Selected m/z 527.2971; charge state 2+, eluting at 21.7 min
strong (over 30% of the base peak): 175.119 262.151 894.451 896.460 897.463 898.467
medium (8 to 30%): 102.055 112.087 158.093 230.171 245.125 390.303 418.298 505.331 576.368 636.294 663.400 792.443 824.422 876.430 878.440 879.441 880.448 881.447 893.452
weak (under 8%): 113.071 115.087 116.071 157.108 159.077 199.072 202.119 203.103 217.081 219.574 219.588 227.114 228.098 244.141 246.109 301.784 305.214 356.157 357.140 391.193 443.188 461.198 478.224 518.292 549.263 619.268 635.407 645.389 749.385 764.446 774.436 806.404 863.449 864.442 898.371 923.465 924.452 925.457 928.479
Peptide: (tmtpro)-ISASESR
Confidence: 99%
Competing matches: none found
Chemical formula: C37[13C]7H77N11[15N]2O16
Precursor mass error: +0.9 ppm
Bond coverage: 6 of 6
Source protein: ATP synthase subunit alpha, chloroplastic (atpA, P56757)
Protein positions: 122-128
Order not fixed by the main ion series: none
Interpreted peaks: 102.055 immonium E, 112.087 immonium R-NH3, 157.108 y_1-H2O+, 158.093 y_1-NH3+, 175.119 y_1+, 228.098 internal SAS-H2O, 244.141 y_2-H2O+, 245.125 y_2-NH3+, 246.109 internal SAS, 262.151 y_2+, 305.214 intact tag, 390.303 a_1+, 391.193 y_3+, 418.298 b_1+, 461.198 y_4-NH3+, 478.224 y_4+, 505.331 b_2+, 518.292 precursor-H2O++, 549.263 y_5+, 576.368 b_3+, 619.268 y_6-NH3+, 635.407 a_4+, 636.294 y_6+, 645.389 b_4-H2O+, 663.400 b_4+, 764.446 a_5+, 774.436 b_5-H2O+, 792.443 b_5+

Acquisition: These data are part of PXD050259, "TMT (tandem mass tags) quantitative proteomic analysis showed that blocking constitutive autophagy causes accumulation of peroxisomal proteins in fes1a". Sample from Arabidopsis thaliana. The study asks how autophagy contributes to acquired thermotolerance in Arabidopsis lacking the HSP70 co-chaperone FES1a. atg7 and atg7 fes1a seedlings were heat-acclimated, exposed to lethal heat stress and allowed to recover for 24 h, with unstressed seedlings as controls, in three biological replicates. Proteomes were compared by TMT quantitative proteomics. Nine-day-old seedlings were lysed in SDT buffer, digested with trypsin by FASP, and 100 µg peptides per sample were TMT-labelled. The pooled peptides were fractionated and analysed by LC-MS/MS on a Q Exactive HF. The protease here was trypsin. Which instrument and fragmentation? Q Exactive HF and HCD.